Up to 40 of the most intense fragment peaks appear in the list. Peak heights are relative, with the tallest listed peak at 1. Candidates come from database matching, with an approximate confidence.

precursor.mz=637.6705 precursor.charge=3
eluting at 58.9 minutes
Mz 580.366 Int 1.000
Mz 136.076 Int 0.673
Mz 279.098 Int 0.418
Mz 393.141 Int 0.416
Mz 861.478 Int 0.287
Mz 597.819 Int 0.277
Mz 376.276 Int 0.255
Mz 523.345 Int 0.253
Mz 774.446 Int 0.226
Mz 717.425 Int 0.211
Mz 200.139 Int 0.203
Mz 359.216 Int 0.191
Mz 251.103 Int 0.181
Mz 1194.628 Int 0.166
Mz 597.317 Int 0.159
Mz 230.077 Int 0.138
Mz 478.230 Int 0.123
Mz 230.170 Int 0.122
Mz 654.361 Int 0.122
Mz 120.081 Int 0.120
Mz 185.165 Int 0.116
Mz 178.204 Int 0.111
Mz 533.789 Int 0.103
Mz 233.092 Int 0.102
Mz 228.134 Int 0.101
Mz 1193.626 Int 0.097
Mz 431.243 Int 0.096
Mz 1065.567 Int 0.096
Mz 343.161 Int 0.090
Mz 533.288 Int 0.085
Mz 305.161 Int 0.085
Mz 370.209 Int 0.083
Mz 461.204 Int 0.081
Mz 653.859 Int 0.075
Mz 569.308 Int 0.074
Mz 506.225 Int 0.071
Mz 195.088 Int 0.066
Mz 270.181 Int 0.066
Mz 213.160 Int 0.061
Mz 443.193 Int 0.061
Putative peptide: YDNIVIGAGFSGHGFK(tmt)
Conf.: high, 99%
Mods: a TMT 6/10/11-plex tag on K16 | Elemental formula: C86[13C]4H132N21[15N]O24 | Calculated monoisotopic mass: 1909.9889 Da | Matched intensity: 84% | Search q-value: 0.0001 | Observed mass: 1909.990 Da
Peak identities:
376.276: y1
523.345: y2
580.366: y3
717.425: y4
359.216: y4(2+)
774.446: y5
861.478: y6
431.243: y6(2+)
1065.567: y8
533.288: y8(2+)
1193.626: y10
597.317: y10(2+)
653.859: y11(2+)
279.098: b2
393.141: b3
506.225: b4
251.103: a2
478.230: a4
185.165: internal-IV-28
195.088: internal-GH
200.139: internal-NI-28
213.160: internal-IV
228.134: internal-NI
230.077: internal-DN
270.181: internal-VIG
343.161: internal-DNI
120.081: immonium F
136.076: immonium Y
230.170: intact tag
533.789: y8(2+) iso1

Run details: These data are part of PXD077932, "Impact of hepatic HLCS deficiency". Sampled organism(s): Mus musculus. Conditions of this sample: run type: fraction series; material: liver; genotype: Hlcs floxed; time: 24 h fasted; tmt mix: eGFP-injected control and iCre-injected Hlcs liver knockout; fraction: 4. The digesting enzyme was trypsin. Instrument = Orbitrap Fusion Lumos; fragmentation = HCD.